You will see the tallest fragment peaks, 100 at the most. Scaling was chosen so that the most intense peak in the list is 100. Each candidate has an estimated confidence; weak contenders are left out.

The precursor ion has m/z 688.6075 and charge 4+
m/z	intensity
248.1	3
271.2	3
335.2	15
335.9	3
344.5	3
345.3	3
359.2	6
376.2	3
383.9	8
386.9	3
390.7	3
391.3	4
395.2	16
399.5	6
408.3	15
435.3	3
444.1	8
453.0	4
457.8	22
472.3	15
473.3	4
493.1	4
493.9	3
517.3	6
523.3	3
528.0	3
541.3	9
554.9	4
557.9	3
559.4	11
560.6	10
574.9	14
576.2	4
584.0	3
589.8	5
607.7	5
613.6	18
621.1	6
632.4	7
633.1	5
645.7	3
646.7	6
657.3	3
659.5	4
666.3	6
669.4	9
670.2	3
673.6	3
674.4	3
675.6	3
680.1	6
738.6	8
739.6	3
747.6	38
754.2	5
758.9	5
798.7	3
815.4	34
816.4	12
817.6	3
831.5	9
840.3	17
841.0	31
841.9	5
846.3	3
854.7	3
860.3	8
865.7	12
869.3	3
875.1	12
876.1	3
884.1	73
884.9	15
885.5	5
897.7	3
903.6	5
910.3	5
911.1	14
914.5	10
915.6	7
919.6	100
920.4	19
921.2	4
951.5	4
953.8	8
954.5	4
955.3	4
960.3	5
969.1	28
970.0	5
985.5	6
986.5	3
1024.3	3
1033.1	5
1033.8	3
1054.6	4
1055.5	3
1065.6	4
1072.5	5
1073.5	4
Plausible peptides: {"(tmt)-EISQQVASWTEDDEDTRK(tmt)R": "confident"}
Mods: a TMT 6/10/11-plex tag on the N-terminus and a TMT 6/10/11-plex tag on K18; Explained intensity: 56%; Bond coverage: 10 of 18; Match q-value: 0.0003; Organism: Mus musculus; Measured neutral mass: 2750.401 Da
Labelled peaks:
| m/z | ion |
|---|---|
| 919.6 | y13(2+) |
| 884.1 | y12(2+) |
| 747.6 | y10(2+) |
| 815.4 | b5 |
| 969.1 | y14(2+) |
| 457.8 | b6(2+) |
| 613.6 | y13(3+) |
| 840.3 | y11(2+) |
| 395.2 | y4(2+) |
| 472.3 | b2 |
| 408.3 | b5(2+) |
| 574.9 | y7(2+) |
| 816.4 | b5+i |
| 875.1 | y12-18(2+) |
| 559.4 | b3 |
| 914.5 | b6 |
| 541.3 | b3-18 |
| 831.5 | y11-18(2+) |
| 669.4 | b4-18 |
| 915.6 | b6+i |
| 359.2 | b1 |
| 985.5 | b7 |
| 1072.5 | b8 |
| 1073.5 | b8+i |
| 473.3 | b2+i |
| 670.2 | b4-18+i |
| 986.5 | b7+i |

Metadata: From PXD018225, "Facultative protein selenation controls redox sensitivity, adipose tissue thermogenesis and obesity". The sample was obtained from Mus musculus. Proteins were proteolysed with trypsin. MS instrument: LTQ Orbitrap Velos | fragmentation: CID. Fragments were measured at unit resolution, so match them within 0.5 m/z.